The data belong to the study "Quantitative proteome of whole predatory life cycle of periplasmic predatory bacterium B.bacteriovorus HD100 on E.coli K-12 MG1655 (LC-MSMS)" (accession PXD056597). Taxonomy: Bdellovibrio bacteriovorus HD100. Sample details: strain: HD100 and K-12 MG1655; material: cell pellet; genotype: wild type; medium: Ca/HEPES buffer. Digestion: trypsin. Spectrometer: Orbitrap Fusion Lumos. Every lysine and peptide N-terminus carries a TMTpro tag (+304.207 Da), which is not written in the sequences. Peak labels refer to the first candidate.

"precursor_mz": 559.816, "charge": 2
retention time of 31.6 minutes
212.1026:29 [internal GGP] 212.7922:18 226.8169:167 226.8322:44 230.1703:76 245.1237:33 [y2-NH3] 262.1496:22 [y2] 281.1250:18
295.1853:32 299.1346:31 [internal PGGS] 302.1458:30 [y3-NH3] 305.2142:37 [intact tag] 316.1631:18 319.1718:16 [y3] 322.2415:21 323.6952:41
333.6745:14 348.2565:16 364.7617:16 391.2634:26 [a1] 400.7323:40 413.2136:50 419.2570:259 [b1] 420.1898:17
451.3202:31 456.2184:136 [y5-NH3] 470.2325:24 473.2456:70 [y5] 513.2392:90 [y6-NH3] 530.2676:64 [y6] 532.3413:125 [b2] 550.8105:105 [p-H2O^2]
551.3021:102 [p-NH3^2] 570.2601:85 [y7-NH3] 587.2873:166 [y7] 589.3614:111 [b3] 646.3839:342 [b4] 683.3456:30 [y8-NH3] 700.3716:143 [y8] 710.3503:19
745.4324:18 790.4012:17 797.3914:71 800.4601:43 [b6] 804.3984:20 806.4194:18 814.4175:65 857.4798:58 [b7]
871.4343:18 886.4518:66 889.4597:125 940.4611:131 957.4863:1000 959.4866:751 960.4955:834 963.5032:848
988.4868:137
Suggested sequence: NIGGPGGSR, probability 99%
PTMs: only the fixed ones
Chemical formula: C40[13C]7H80N14[15N]2O15
Bond coverage: 6 of 8
From protein: Signal transduction protein (Bd1971, Q6MLN6)
Residues: 113-121
Species: Bdellovibrio bacteriovorus
Measured neutral mass: 1117.617 Da